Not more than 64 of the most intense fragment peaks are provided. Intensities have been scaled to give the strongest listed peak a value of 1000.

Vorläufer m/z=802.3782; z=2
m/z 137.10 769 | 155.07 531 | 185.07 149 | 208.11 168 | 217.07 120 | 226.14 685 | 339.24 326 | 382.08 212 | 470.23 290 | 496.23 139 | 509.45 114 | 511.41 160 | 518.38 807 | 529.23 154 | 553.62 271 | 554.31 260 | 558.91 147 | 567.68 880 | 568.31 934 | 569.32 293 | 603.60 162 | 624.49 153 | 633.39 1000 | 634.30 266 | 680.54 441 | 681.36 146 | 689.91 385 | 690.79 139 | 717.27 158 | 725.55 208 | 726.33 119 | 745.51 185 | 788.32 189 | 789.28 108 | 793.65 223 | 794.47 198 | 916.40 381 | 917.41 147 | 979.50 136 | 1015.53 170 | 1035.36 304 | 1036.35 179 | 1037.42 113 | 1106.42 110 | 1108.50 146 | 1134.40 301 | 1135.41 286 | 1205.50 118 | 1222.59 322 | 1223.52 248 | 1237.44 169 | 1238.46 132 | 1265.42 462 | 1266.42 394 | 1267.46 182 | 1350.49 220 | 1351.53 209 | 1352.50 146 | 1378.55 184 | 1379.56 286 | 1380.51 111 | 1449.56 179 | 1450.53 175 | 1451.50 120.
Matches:
1. DEHNEER(+10.01)DVMLAK(+8.01) (very strong, 99%)
Modifications: a heavy SILAC label on R7 and a heavy SILAC label on K13
Theoretical neutral mass: 1602.7427 Da
Explained intensity: 61%
Species: Homo sapiens
Order not shown by the fragments: D1-E2, E6-D8
Explained peaks:
m/z 137.10 769 y1-H2O | 155.07 531 y1 | 185.07 149 none | 208.11 168 y2-H2O | 217.07 120 a2 | 226.14 685 y2 | 339.24 326 y3 | 382.08 212 b3 | 470.23 290 y4 | 496.23 139 b4 | 509.45 114 none | 511.41 160 none | 518.38 807 b8 2+ | 529.23 154 none | 553.62 271 none | 554.31 260 none | 558.91 147 none | 567.68 880 b9 2+ | 568.31 934 none | 569.32 293 y5 | 603.60 162 none | 624.49 153 none | 633.39 1000 b10 2+ | 634.30 266 none | 680.54 441 y11 2+ | 681.36 146 none | 689.91 385 b11 2+ | 690.79 139 none | 717.27 158 none | 725.55 208 none | 726.33 119 none | 745.51 185 none | 788.32 189 none | 789.28 108 none | 793.65 223 p-H2O 2+ | 794.47 198 none | 916.40 381 none | 917.41 147 none | 979.50 136 y8 | 1015.53 170 none | 1035.36 304 b8 | 1036.35 179 b8 isotope | 1037.42 113 none | 1106.42 110 a9 | 1108.50 146 y9 | 1134.40 301 b9 | 1135.41 286 none | 1205.50 118 none | 1222.59 322 y10 | 1223.52 248 y10 isotope | 1237.44 169 a10 | 1238.46 132 none | 1265.42 462 b10 | 1266.42 394 b10 isotope | 1267.46 182 none | 1350.49 220 none | 1351.53 209 none | 1352.50 146 none | 1378.55 184 b11 | 1379.56 286 none | 1380.51 111 none | 1449.56 179 b12 | 1450.53 175 b12 isotope | 1451.50 120 none.

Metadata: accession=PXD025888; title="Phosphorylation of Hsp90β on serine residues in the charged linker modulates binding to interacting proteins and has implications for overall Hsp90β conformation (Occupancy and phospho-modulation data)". In terms of species, the sample is from Homo sapiens. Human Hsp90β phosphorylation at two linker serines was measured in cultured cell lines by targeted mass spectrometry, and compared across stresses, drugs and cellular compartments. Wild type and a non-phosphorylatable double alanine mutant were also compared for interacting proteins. For these measurements the instrument was Orbitrap Fusion. MS2 resolution: low (0.5 m/z tolerance).